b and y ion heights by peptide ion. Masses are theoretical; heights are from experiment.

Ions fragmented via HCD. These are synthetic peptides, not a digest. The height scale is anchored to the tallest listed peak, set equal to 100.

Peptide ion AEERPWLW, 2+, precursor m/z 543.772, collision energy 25
201.087 11 (b2)
205.097 68 (y1)
318.181 14 (y2)
385.185 4 (b6^2)
441.727 14 (b7^2)
486.231 10 (b4)
601.313 5 (y4)
757.414 4 (y5)
769.363 31 (b6)
882.447 100 (b7)
886.457 19 (y6)
1015.500 1 (y7)

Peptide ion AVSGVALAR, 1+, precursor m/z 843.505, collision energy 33
171.113 10 (b2)
175.119 100 (y1)
246.156 12 (y2)
258.145 5 (b3)
315.166 64 (b4)
359.240 9 (y3)
414.235 34 (b5)
430.277 10 (y4)
485.272 49 (b6)
586.367 12 (y6)
598.356 22 (b7)
669.393 7 (b8)
673.399 5 (y7)

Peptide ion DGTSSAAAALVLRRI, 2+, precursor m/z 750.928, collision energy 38
132.102 1 (y1)
173.056 7 (b2)
274.103 18 (b3)
288.203 8 (y2)
361.135 2 (b4)
420.793 2 (y7^2)
444.304 2 (y3)
448.167 2 (b5)
456.311 4 (y8^2)
491.830 5 (y9^2)
519.205 3 (b6)
527.348 5 (y10^2)
557.388 2 (y4)
570.864 6 (y11^2)
590.242 3 (b7)
614.380 9 (y12^2)
656.457 4 (y5)
661.279 3 (b8)
664.904 4 (y13^2)
685.381 12 (b14^2)
693.415 100 (y14^2)
732.316 2 (b9)
769.541 3 (y6)
840.578 5 (y7)
911.615 8 (y8)
982.652 9 (y9)
1053.689 5 (y10)
1140.721 5 (y11)
1213.654 3 (b13)
1227.753 3 (y12)

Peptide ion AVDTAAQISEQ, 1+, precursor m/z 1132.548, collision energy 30
147.076 27 (y1)
276.119 10 (y2)
286.140 17 (b3)
363.151 26 (y3)
387.187 30 (b4)
458.225 64 (b5)
476.235 18 (y4)
529.262 90 (b6)
604.294 18 (y5)
657.320 100 (b7)
770.404 52 (b8)

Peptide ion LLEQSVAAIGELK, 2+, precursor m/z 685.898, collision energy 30
147.113 12 (y1)
227.175 68 (b2)
260.197 16 (y2)
356.218 21 (b3)
389.239 4 (y3)
446.261 45 (y4)
484.277 8 (b4)
559.345 29 (y5)
571.309 5 (b5)
572.814 2 (y11^2)
629.356 6 (y12^2)
630.382 40 (y6)
701.419 100 (y7)
741.414 3 (b7)
800.488 43 (y8)
812.451 2 (b8)
887.520 96 (y9)
1015.578 53 (y10)
1144.621 80 (y11)
1257.705 7 (y12)

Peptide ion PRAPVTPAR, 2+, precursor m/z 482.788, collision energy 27
175.119 67 (y1)
254.161 67 (b2)
640.378 33 (y6)
711.415 100 (y7)
790.457 67 (b8)

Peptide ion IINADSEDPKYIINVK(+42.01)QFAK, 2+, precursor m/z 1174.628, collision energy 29
147.113 10 (y1)
218.150 14 (y2)
227.175 20 (b2)
341.218 33 (b3)
365.218 29 (y3)
412.255 23 (b4)
493.277 22 (y4)
527.282 23 (b5)
614.314 8 (b6)
663.382 38 (y5)
743.357 9 (b7)
745.940 34 (y12^2)
762.451 14 (y6)
858.384 57 (b8)
876.494 35 (y7)
911.491 12 (y15^2)
969.004 4 (y16^2)
989.578 30 (y8)
1004.523 4 (y17^2)
1061.544 25 (y18^2)
1083.532 3 (b10)
1102.662 24 (y9)
1246.595 13 (b11)
1265.725 25 (y10)
1359.679 9 (b12)
1472.763 4 (b13)
1490.873 100 (y12)
1586.806 3 (b14)
1605.900 5 (y13)
1685.875 5 (b15)

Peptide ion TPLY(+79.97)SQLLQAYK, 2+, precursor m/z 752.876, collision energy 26
147.113 10 (y1)
199.108 11 (b2)
310.176 15 (y2)
312.192 12 (b3)
381.213 18 (y3)
509.272 16 (y4)
555.221 19 (b4)
622.356 15 (y5)
642.253 4 (b5)
653.826 27 (y10^2)
702.352 100 (y11^2)
735.440 9 (y6)
770.312 5 (b6)
863.499 6 (y7)
883.396 9 (b7)
950.531 27 (y8)
996.480 6 (b8)
1124.539 4 (b9)
1193.560 21 (y9)
1195.576 5 (b10)
1306.644 13 (y10)
1358.639 2 (b11)

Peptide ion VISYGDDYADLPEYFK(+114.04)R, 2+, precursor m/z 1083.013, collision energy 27
175.119 6 (y1)
213.160 9 (b2)
300.192 7 (b3)
417.257 6 (y2)
520.277 1 (b5)
564.325 8 (y3)
635.304 2 (b6)
727.389 8 (y4)
750.330 6 (b7)
765.865 1 (y11^2)
823.378 2 (y12^2)
851.889 4 (y13^2)
856.431 3 (y5)
933.421 7 (y14^2)
953.484 100 (y6)
976.937 16 (y15^2)
984.431 2 (b9)
1033.479 2 (y16^2)
1066.568 28 (y7)
1099.458 9 (b10)
1181.595 28 (y8)
1212.542 5 (b11)
1252.632 29 (y9)
1415.695 12 (y10)
1530.722 7 (y11)
1645.749 5 (y12)
1702.771 10 (y13)
1865.834 2 (y14)
1952.866 4 (y15)

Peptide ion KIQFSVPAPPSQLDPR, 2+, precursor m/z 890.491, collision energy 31
175.119 4 (y1)
272.172 100 (y2)
370.245 4 (b3)
517.313 4 (b4)
604.345 4 (b5)
703.414 33 (b6)
812.426 1 (y7)
871.504 9 (b8)
909.479 16 (y8)
980.516 3 (y9)
1077.569 96 (y10)
1176.637 7 (y11)
1263.669 10 (y12)
1410.738 5 (y13)
1508.811 19 (b14)

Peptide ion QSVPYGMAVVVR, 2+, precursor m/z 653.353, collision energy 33
175.119 6 (y1)
216.098 17 (b2)
274.187 2 (y2)
315.166 17 (b3)
373.256 3 (y3)
472.324 3 (y4)
496.273 19 (y9^2)
543.361 7 (y5)
545.807 2 (y10^2)
674.402 4 (y6)
731.423 24 (y7)
894.487 14 (y8)
991.539 100 (y9)
1090.608 6 (y10)
1177.640 2 (y11)

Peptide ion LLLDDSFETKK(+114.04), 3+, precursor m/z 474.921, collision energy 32
131.081 1 (y1^2)
227.175 100 (b2)
261.156 40 (y1)
340.259 2 (b3)
383.708 6 (y5^2)
389.251 50 (y2)
427.224 3 (y6^2)
455.286 3 (b4)
490.298 79 (y3)
598.793 6 (y9^2)
619.341 67 (y4)
655.335 2 (y10^2)
657.345 4 (b6)
766.409 41 (y5)
853.441 32 (y6)
933.456 1 (b8)
968.468 31 (y7)
1083.495 48 (y8)
1196.579 2 (y9)

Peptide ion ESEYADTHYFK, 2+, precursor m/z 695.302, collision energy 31
147.113 41 (y1)
217.082 44 (b2)
294.181 47 (y2)
346.124 34 (b3)
348.179 4 (y5^2)
405.693 4 (y6^2)
441.211 12 (y7^2)
457.245 53 (y3)
509.188 2 (b4)
522.743 27 (y8^2)
580.225 2 (b5)
587.264 5 (y9^2)
594.303 33 (y4)
630.780 11 (y10^2)
695.351 61 (y5)
810.378 65 (y6)
881.415 100 (y7)
933.358 4 (b8)
1044.479 60 (y8)
1096.422 4 (b9)
1173.521 17 (y9)
1243.490 2 (b10)
1260.553 4 (y10)